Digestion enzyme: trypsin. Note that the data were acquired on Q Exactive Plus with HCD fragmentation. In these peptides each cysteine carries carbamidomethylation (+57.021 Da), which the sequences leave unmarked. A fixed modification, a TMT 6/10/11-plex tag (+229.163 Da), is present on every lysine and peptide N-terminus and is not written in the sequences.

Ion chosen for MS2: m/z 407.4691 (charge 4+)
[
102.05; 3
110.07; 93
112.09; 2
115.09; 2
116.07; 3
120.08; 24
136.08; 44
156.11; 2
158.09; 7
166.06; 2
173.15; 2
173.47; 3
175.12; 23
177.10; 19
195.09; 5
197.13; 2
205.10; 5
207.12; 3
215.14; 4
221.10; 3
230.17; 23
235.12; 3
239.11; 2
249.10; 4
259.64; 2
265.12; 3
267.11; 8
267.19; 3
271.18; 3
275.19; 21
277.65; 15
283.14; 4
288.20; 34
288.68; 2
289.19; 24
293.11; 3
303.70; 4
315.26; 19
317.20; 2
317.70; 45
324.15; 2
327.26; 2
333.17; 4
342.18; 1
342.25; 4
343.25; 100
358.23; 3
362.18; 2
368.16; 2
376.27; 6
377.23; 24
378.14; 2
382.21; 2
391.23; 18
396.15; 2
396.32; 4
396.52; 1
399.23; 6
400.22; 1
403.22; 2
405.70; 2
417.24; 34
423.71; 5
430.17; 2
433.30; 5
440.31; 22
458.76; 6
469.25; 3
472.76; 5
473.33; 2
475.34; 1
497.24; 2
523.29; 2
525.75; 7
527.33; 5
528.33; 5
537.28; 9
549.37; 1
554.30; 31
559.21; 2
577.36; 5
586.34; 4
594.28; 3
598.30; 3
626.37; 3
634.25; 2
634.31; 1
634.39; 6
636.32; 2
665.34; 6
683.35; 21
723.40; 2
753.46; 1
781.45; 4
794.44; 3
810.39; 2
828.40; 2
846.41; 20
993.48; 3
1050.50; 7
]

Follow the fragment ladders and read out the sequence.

From precursor m/z 407.4691 and charge 4+, the neutral mass comes to 1625.847 Da.

y fragments, read from the C-terminus, starting with one water and one proton (19.018):
y1 175.12: +156.10 = R
y2 288.20: +113.08 = L/I
y3 417.24: +129.04 = E
y4 554.30: +137.06 = H
y5 683.35: +129.05 = E
y6 846.41: +163.06 = Y
y7 993.48: +147.07 = F
y8 1050.50: +57.02 = G
From the last y ion to the whole peptide (MH+): 576.35 = an open gap

b ions: N-terminus first, starting mass one proton (1.007):
b1 343.25: +342.24 = L/I with the terminal +229.16
b2 440.31: +97.06 = P
b3 577.36: +137.05 = H
b4 634.39: +57.03 = G
b5 781.45: +147.06 = F

Sequence matched: LPHGFYEHELR (theoretical mass 1625.852 Da). Caveat: nothing in these steps tells L from I.

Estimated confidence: very high, 99%
Explained peaks:
102.05,imm. E
110.07,imm. H
112.09,imm. R-NH3
120.08,imm. F
136.08,imm. Y
158.09,y1-NH3
175.12,y1
177.10,internal GF-CO
195.09,internal HG
205.10,internal GF
207.12,internal PH-CO
230.17,tag ion
235.12,internal PH
239.11,internal EH-CO
249.10,internal EH-H2O
265.12,internal YE-CO
267.11,internal EH
271.18,y2-NH3
277.65,y4++
288.20,y2
289.19,b3++
293.11,internal YE
315.26,a1
317.70,b4++
333.17,y5-H2O++
342.18,y5++
343.25,b1
368.16,internal GFY
378.14,internal EHE-H2O
391.23,b5++
396.15,internal EHE
396.52,y9+++
399.23,y3-H2O
400.22,y3-NH3
417.24,y3
423.71,y6++
430.17,internal YEH
440.31,b2
472.76,b6++
497.24,y7++
525.75,y8++
537.28,b7++
549.37,a3
554.30,y4
559.21,internal YEHE
577.36,b3
594.28,y9++
634.39,b4
665.34,y5-H2O
683.35,y5
753.46,a5
781.45,b5
828.40,y6-H2O
846.41,y6
993.48,y7
1050.50,y8